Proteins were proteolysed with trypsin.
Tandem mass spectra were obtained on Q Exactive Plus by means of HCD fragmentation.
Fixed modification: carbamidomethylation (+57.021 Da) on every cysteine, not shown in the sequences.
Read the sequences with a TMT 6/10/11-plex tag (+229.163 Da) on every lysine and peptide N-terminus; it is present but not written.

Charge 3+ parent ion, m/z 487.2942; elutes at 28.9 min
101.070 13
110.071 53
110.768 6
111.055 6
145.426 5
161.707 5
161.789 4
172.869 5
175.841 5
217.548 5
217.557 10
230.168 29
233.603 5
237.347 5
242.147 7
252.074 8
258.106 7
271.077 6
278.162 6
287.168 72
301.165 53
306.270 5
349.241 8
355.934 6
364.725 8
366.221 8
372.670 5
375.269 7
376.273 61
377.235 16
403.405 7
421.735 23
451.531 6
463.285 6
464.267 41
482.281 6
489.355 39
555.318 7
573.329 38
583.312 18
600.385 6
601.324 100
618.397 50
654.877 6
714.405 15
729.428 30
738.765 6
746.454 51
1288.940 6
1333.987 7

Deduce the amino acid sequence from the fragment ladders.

The uncharged mass of the precursor at m/z 487.2942 (3+) is 1458.861 Da.

Reading from the C-terminal end, the y series starts at water plus a proton (19.018):
y1 376.273: +357.255 = K(+229.16)
y2 489.355: +113.082 = L/I
y3 618.397: +129.042 = E
y4 746.454: +128.057 = Q
What remains between the final y ion and the whole peptide (MH+)? 713.41 = a gap of unknown composition

b-ion ladder, read starting at the N-terminus, from a single proton (1.007):
b1 377.235: +376.228 = F with the terminal +229.16
b2 464.267: +87.032 = S
b3 601.324: +137.057 = H
b4 714.405: +113.081 = L/I

The matched peptide is FSHIQEIK, calculated mass 1458.860 Da. The masses do not tell L from I, so that choice is not read from the ladders.

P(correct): 99%
Fragment ions: 101.070 = imm(Q); 110.071 = imm(H); 230.168 = intact tag; 242.147 = internal-IQ; 258.106 = internal-QE; 301.165 = b3²⁺; 349.241 = a1; 364.725 = y4-H2O²⁺; 376.273 = y1; 377.235 = b1; 421.735 = b5²⁺; 464.267 = b2; 489.355 = y2; 573.329 = a3; 583.312 = b3-H2O; 600.385 = y3-H2O; 601.324 = b3; 618.397 = y3; 714.405 = b4; 729.428 = y4-NH3; 746.454 = y4